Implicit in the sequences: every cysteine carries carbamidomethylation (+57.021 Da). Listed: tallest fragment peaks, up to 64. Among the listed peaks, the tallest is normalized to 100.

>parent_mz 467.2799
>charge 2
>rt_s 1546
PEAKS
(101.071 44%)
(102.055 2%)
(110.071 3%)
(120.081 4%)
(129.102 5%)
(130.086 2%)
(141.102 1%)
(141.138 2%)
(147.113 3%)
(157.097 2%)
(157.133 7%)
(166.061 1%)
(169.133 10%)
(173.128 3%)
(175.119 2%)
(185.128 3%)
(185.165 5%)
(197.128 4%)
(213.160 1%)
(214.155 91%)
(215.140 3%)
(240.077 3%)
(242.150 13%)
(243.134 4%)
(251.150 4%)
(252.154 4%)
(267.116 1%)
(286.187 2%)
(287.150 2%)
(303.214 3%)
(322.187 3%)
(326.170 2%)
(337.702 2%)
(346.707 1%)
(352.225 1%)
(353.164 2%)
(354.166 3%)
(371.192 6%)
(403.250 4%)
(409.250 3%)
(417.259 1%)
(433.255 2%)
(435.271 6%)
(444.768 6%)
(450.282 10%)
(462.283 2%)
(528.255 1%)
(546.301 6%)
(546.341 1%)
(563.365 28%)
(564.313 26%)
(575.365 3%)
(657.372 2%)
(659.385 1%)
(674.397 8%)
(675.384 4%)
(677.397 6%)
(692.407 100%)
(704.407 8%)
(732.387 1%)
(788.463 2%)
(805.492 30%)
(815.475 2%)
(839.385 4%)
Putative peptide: QLELKFR
Certainty: leaning, 75%
Labelled peaks: {"a1": 101.071, "immonium E": 102.055, "immonium F": 120.081, "y1": 175.119, "a2": 214.155, "int(LE-28)": 215.140, "b2": 242.150, "int(LE)": 243.134, "y2": 322.187, "y5-18^2+": 337.702, "y5^2+": 346.707, "b3-17": 354.166, "b3": 371.192, "y6^2+": 403.250, "y3-17": 433.255, "y3": 450.282, "y4-17": 546.341, "y4": 563.365, "y5-18": 674.397, "y5-17": 675.384, "y5": 692.407, "y6-17": 788.463, "y6": 805.492}

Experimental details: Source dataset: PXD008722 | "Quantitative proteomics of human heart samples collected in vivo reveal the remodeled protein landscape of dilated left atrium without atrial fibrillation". Source species: Homo sapiens. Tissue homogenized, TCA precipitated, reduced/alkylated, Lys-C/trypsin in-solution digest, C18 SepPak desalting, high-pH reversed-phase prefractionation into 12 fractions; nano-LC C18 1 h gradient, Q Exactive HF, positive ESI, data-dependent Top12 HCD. Sample conditions: material: right atrium biopsy; clinical group: mitral valve regurgitation; fraction: 5. For digestion, trypsin was used. Fragmentation | HCD.